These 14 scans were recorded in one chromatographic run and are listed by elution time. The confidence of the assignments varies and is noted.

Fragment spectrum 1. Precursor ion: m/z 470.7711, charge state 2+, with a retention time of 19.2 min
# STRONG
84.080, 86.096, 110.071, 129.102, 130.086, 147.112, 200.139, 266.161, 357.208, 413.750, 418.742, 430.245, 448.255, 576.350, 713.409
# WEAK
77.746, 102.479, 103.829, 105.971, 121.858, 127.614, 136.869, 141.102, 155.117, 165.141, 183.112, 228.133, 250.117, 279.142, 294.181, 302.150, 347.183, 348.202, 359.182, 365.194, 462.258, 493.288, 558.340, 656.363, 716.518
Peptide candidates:
1. NIHKPGFK, 0.99
Modified residues: none
Calculated monoisotopic mass: 939.5290 Da
Precursor error: -1.5 ppm
Ions assigned: 200.139 is a2, 448.255 is y4, 129.102 is y1-H2O, 713.409 is y6, 357.208 is y6 2+, 576.350 is y5, 110.071 is immonium H, 147.112 is y1, 86.096 is immonium L/I, 130.086 is y1-NH3, 84.080 is immonium K-NH3, 430.245 is y4-H2O, 266.161 is int HK, 413.750 is y7 2+, 347.183 is b3-H2O, 462.258 is parent-NH3 2+, 365.194 is b3, 302.150 is int PGF, 294.181 is y2, 228.133 is b2, 493.288 is b4

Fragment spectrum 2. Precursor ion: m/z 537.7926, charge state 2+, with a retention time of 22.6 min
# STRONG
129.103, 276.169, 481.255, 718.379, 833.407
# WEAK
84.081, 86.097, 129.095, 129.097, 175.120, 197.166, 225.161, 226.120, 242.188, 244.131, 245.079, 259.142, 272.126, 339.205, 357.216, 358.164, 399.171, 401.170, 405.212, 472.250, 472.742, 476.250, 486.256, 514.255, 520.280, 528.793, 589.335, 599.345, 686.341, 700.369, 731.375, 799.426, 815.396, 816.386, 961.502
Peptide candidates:
1. KLLEGEESR(+14.02), 0.25
2. KLLEGEE(+14.02)SR, 0.05
3. other, 0.70
Ions assigned (first sequence): 833.407 is y7, 276.169 is y2, 242.188 is b2, 86.097 is immonium L/I, 84.081 is immonium K-NH3, 405.212 is y3, 225.161 is b2-NH3, 815.396 is y7-H2O, 528.793 is parent-H2O 2+, 816.386 is y7-NH3, 799.426 is b7, 259.142 is y2-NH3

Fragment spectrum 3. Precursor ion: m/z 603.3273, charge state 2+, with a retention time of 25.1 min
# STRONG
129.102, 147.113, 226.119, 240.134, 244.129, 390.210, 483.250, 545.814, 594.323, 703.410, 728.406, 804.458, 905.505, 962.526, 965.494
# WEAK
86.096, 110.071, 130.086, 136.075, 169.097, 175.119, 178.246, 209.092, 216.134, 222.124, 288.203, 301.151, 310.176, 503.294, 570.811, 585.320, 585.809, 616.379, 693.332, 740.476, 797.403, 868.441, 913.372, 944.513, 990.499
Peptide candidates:
1. DKGTTSLIGGTR, 0.99
Modified residues: none
Calculated monoisotopic mass: 1204.6412 Da
Precursor error: -0.9 ppm
Ions assigned: 962.526 is y10, 804.458 is y8, 226.119 is b2-H2O, 703.410 is y7, 594.323 is parent-H2O 2+, 905.505 is y9, 545.814 is y11 2+, 244.129 is b2, 390.210 is y4, 616.379 is y6, 503.294 is y5, 944.513 is y10-H2O, 175.119 is y1, 301.151 is b3, 86.096 is immonium L/I, 216.134 is a2

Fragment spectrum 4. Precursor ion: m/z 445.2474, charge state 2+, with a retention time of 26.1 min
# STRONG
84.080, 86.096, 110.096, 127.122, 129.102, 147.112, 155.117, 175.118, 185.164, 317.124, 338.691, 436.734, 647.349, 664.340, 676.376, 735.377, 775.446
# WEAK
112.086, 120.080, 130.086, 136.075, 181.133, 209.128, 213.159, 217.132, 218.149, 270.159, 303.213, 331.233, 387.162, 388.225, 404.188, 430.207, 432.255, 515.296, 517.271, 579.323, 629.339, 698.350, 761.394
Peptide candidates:
1. (+26.02)-KAFLNDR, 0.90
Modified residues: an acetaldehyde adduct on the N-terminus
Calculated monoisotopic mass: 888.4818 Da
Precursor error: -1.7 ppm
Ions assigned: 436.734 is parent-NH3 2+, 664.340 is y5, 86.096 is immonium L/I, 735.377 is y6, 175.118 is y1, 84.080 is immonium K-NH3, 155.117 is b1, 127.122 is a1, 517.271 is y4, 120.080 is immonium F, 404.188 is y3, 112.086 is immonium R-NH3, 698.350 is b6-NH3, 209.128 is b2-NH3, 387.162 is y3-NH3

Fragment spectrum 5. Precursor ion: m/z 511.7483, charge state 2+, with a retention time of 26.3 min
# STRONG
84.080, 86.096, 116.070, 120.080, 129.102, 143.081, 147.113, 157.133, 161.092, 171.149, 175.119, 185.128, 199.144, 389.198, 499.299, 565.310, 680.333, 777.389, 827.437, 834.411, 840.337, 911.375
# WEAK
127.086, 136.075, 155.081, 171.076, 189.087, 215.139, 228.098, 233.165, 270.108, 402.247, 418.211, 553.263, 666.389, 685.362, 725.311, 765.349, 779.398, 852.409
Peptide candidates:
1. STGPDYLNR, 0.99
Modified residues: none
Calculated monoisotopic mass: 1021.4829 Da
Precursor error: -0.8 ppm
Ions assigned: 86.096 is immonium L/I, 680.333 is y5, 834.411 is y7, 389.198 is y6 2+, 565.310 is y4, 161.092 is a2, 175.119 is y1, 777.389 is y6, 402.247 is y3, 228.098 is b3-H2O, 189.087 is b2, 155.081 is int GP, 136.075 is immonium Y, 127.086 is int GP-CO, 171.076 is b2-H2O, 270.108 is int GPD

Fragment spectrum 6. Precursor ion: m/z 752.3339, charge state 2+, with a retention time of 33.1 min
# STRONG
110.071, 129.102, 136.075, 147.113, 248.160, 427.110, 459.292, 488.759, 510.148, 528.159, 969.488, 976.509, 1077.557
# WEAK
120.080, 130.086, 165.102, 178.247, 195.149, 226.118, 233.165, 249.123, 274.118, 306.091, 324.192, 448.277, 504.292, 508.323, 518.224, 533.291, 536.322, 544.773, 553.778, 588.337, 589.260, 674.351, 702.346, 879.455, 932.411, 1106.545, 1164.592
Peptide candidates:
1. C(+119.00)GFTPQYEALQK, 0.85
2. other, 0.15
Modified residues: cysteinylation on C1
Calculated monoisotopic mass: 1502.6534 Da
Precursor error: -0.1 ppm
Ions assigned: 976.509 is y8, 129.102 is y1-H2O, 1077.557 is y9, 528.159 is b4, 427.110 is b3, 510.148 is b4-H2O, 147.113 is y1, 136.075 is immonium Y, 488.759 is y8 2+, 459.292 is y4, 120.080 is immonium F, 702.346 is int PQYEAL, 130.086 is y1-NH3, 226.118 is int PQ, 589.260 is int PQYEA, 249.123 is int FT, 518.224 is int PQYE, 588.337 is y5, 879.455 is y7

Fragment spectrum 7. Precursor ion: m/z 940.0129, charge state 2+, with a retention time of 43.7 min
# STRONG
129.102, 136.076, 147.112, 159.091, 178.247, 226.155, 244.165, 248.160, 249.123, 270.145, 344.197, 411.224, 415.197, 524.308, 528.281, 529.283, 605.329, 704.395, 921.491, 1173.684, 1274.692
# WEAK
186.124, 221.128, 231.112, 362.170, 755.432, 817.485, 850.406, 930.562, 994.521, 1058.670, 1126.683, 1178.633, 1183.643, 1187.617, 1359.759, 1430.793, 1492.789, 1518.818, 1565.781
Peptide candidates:
1. FTISADAN(+0.98)KLLVPTYPK, 0.98
Modified residues: deamidation on N8
Calculated monoisotopic mass: 1878.0139 Da
Precursor error: -1.4 ppm
Ions assigned: 605.329 is y5, 244.165 is y2, 147.112 is y1, 1173.684 is y10, 249.123 is b2, 344.197 is b3-H2O, 136.076 is immonium Y, 1274.692 is b12, 129.102 is y1-H2O, 704.395 is y6, 226.155 is y2-H2O, 1359.759 is y12, 930.562 is y8, 1058.670 is y9, 231.112 is b2-H2O, 1430.793 is y13, 362.170 is int PTY, 221.128 is a2, 817.485 is y7

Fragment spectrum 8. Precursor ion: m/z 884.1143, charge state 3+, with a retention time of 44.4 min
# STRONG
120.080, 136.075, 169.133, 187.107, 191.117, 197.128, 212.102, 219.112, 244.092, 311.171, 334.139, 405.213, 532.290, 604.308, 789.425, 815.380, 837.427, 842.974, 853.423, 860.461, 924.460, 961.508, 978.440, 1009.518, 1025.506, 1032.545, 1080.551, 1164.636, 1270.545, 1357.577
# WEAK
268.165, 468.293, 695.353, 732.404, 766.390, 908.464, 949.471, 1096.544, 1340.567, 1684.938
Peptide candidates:
1. FRPNEGNYFESSIAVVSAYPLMR via the M+3 peak, 0.50
2. other, 0.50
Ions assigned: 120.080 is immonium F, 136.075 is immonium Y, 978.440 is b8, 837.427 is y7, 815.380 is b7, 908.464 is y16-NH3 2+, 949.471 is b17 2+

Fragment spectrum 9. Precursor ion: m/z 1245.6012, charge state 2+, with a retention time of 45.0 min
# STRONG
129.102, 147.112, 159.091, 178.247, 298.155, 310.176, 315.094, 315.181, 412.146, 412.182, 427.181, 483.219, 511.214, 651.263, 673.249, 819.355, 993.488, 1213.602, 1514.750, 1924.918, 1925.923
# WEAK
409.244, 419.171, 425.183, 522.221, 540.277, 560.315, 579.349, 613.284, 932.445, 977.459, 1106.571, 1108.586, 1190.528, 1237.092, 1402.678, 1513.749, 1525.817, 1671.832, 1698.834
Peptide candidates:
1. YSWKPEGGAPIIEEIPAEEMDK via the M+1 peak, 0.90
Modified residues: none
Calculated monoisotopic mass: 2488.1832 Da
Ions assigned: 819.355 is y7, 159.091 is immonium W, 129.102 is y1-H2O, 1925.923 is y18 iso1, 673.249 is int PAEEMD, 147.112 is y1, 412.182 is int PEGGA, 427.181 is int PAEE, 1514.750 is y13 iso1, 651.263 is y5, 1924.918 is y18, 1513.749 is y13, 932.445 is y8, 1190.528 is y10, 522.221 is y4, 419.171 is b3-H2O, 1698.834 is y16

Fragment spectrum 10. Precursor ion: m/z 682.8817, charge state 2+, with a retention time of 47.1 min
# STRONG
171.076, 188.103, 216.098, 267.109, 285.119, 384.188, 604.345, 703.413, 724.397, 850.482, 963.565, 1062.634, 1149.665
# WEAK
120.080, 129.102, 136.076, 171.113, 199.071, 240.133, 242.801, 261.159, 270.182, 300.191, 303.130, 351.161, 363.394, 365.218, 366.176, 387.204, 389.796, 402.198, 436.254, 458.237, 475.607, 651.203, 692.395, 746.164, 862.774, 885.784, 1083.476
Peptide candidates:
1. NTSVIFVPAAFAK, 0.99
Modified residues: none
Calculated monoisotopic mass: 1363.7500 Da
Precursor error: -0.8 ppm
Ions assigned: 604.345 is y6, 963.565 is y9, 850.482 is y8, 216.098 is b2, 285.119 is b3-H2O, 384.188 is b4-H2O, 703.413 is y7, 188.103 is a2, 1149.665 is y11, 1062.634 is y10, 387.204 is int PAAF, 303.130 is b3, 402.198 is b4, 365.218 is y3, 300.191 is int SVI, 240.133 is int PAA, 436.254 is y4, 199.071 is b2-NH3, 458.237 is int PAAFA, 120.080 is immonium F, 129.102 is y1-H2O, 261.159 is int IF

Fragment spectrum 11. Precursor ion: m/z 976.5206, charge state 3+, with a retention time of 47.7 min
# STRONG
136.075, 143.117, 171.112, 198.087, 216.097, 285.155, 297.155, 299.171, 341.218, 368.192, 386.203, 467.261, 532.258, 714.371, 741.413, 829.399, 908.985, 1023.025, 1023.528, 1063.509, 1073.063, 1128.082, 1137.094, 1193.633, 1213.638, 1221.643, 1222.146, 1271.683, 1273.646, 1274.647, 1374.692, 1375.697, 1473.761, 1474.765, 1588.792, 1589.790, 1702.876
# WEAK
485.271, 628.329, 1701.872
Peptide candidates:
1. AVNTVGIQVTEIIDVTPLPHN(+0.98)GC(+57.02)RPPK via the M+1 peak, 0.90
Modified residues: deamidation on N21 and carbamidomethylation on C23
Calculated monoisotopic mass: 2925.5382 Da
Ions assigned: 714.371 is y6, 1222.146 is y22 2+ iso1, 1274.647 is y11 iso1, 368.192 is b4-H2O, 1273.646 is y11, 1063.509 is y9, 829.399 is y7, 386.203 is b4, 1375.697 is y12 iso1, 467.261 is b5-H2O, 143.117 is a2, 171.112 is b2, 1589.790 is y14 iso1, 1023.528 is y18 2+ iso1, 216.097 is int NT, 1374.692 is y12, 285.155 is b3, 299.171 is int GIQ, 198.087 is int NT-H2O, 1474.765 is y13 iso1, 341.218 is y3, 1221.643 is y22 2+, 1702.876 is y15 iso1, 1588.792 is y14, 1473.761 is y13, 1023.025 is y18 2+, 1128.082 is y20-NH3 2+, 532.258 is y9 2+, 485.271 is b5, 1701.872 is y15

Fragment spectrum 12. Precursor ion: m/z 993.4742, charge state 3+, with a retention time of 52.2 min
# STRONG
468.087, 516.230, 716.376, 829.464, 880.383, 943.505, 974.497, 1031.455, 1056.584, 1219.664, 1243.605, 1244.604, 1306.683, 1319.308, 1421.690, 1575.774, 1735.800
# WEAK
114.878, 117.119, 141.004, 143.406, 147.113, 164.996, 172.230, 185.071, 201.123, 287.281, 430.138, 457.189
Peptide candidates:
1. DLIDNHHAN(+0.98)LVC(+57.02)GPDSYLNLPEMIAR, 0.60
2. DLIDN(+0.98)HHANLVC(+57.02)GPDSYLNLPEMIAR, 0.25
3. other, 0.15
Ions assigned (first sequence): 716.376 is y6, 943.505 is y8, 1244.604 is b11 iso1, 1243.605 is b11, 1056.584 is y9, 829.464 is y7, 1421.690 is y12, 1306.683 is y11, 516.230 is b9 2+, 1575.774 is y14, 880.383 is b16 2+, 974.497 is y17 2+, 1031.455 is b9, 1735.800 is y15, 1219.664 is y10, 201.123 is a2, 430.138 is int C(+57.02)GPD

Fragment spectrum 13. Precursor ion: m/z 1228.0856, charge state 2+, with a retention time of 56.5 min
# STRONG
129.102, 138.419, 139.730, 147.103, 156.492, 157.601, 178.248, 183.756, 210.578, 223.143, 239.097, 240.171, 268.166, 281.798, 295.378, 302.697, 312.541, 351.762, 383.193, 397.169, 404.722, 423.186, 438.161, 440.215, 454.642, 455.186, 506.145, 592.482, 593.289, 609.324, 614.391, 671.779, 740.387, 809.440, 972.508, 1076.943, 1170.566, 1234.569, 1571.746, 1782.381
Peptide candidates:
1. (+26.02)-QLDGLGPNGETIM(+15.99)DYSIYDAIK, 0.40
2. other, 0.60
Ions assigned: 440.215 is b4, 609.324 is y5, 972.508 is y8, 1170.566 is y10-CH4SO, 268.166 is b2, 383.193 is b3, 240.171 is a2, 423.186 is b4-NH3, 1234.569 is y10, 129.102 is y1-H2O, 809.440 is y7, 593.289 is b6-NH3

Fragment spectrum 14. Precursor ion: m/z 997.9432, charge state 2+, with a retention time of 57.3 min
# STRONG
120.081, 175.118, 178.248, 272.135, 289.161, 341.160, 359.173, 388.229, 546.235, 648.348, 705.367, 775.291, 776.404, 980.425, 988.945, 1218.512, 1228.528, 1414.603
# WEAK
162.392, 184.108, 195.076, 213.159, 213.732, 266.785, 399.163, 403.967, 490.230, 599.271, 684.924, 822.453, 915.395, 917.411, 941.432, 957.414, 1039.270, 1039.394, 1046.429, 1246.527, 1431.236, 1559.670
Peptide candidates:
1. NPFGFWSIMDAGPYVNR with an aluminium ion in place of three protons (+23.958 Da); the site is not settled, 0.90
Ions assigned: 705.367 is y6, 776.404 is y7, 289.161 is y2, 988.945 is parent-H2O 2+, 272.135 is y2-NH3, 341.160 is b3-H2O, 175.118 is y1, 1228.528 is y11-H2O, 648.348 is y5, 120.081 is immonium F, 1414.603 is y12-H2O, 359.173 is b3, 388.229 is y3, 546.235 is b5-NH3, 195.076 is b2-NH3, 915.395 is y8, 184.108 is a2, 1046.429 is y9, 399.163 is b4-NH3

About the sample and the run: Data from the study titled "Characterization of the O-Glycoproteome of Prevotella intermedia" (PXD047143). organism=Prevotella intermedia ATCC 25611 = DSM 20706. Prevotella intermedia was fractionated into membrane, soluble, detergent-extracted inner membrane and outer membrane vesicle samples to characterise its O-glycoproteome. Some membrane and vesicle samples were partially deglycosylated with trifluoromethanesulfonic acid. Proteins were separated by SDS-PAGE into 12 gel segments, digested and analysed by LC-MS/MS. Recorded for this sample: strain: ATCC 25611. The proteins were cleaved with trypsin. The data come from Orbitrap Fusion Lumos.